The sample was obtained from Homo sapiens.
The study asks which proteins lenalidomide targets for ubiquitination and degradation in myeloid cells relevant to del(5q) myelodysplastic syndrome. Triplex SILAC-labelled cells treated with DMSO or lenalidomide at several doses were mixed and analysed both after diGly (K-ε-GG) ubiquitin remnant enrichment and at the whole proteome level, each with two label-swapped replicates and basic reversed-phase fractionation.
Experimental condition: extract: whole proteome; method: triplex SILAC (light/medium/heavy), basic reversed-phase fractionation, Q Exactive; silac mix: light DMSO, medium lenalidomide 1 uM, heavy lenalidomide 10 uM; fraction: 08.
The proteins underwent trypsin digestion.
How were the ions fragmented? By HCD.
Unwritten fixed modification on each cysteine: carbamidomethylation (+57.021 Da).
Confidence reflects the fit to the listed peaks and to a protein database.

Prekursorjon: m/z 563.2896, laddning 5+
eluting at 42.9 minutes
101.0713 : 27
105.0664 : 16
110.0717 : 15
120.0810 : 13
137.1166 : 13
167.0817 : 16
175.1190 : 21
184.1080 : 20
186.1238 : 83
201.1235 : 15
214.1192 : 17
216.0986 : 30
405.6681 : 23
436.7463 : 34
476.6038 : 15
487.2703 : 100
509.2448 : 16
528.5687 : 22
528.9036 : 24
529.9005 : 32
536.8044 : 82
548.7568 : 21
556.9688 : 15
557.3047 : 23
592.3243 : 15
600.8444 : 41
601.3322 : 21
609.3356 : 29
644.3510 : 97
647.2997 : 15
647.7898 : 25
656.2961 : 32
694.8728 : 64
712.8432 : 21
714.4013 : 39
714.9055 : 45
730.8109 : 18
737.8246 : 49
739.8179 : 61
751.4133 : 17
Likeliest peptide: SQHQTKEEQSQITSQVTGQIGWRR - 0.90
Mods: none; Molecular formula: C117H190N40O41; Theoretical neutral mass: 2811.4012 Da; Precursor error: +3.7 ppm
Peak identities:
101.0713 : 27 <imm Q>
105.0664 : 16 <unassigned>
110.0717 : 15 <imm H>
120.0810 : 13 <unassigned>
137.1166 : 13 <unassigned>
167.0817 : 16 <unassigned>
175.1190 : 21 <y1>
184.1080 : 20 <unassigned>
186.1238 : 83 <unassigned>
201.1235 : 15 <internal VT>
214.1192 : 17 <unassigned>
216.0986 : 30 <b2>
405.6681 : 23 <unassigned>
436.7463 : 34 <y7²⁺>
476.6038 : 15 <unassigned>
487.2703 : 100 <y8²⁺>
509.2448 : 16 <b13³⁺>
528.5687 : 22 <unassigned>
528.9036 : 24 <unassigned>
529.9005 : 32 <unassigned>
536.8044 : 82 <y9²⁺>
548.7568 : 21 <b9²⁺>
556.9688 : 15 <unassigned>
557.3047 : 23 <unassigned>
592.3243 : 15 <y10-NH3²⁺>
600.8444 : 41 <unassigned>
601.3322 : 21 <unassigned>
609.3356 : 29 <unassigned>
644.3510 : 97 <y11²⁺>
647.2997 : 15 <b11-H2O²⁺>
647.7898 : 25 <b11-NH3²⁺>
656.2961 : 32 <b11²⁺>
694.8728 : 64 <y12²⁺>
712.8432 : 21 <b12²⁺>
714.4013 : 39 <unassigned>
714.9055 : 45 <unassigned>
730.8109 : 18 <unassigned>
737.8246 : 49 <unassigned>
739.8179 : 61 <unassigned>
751.4133 : 17 <y13²⁺>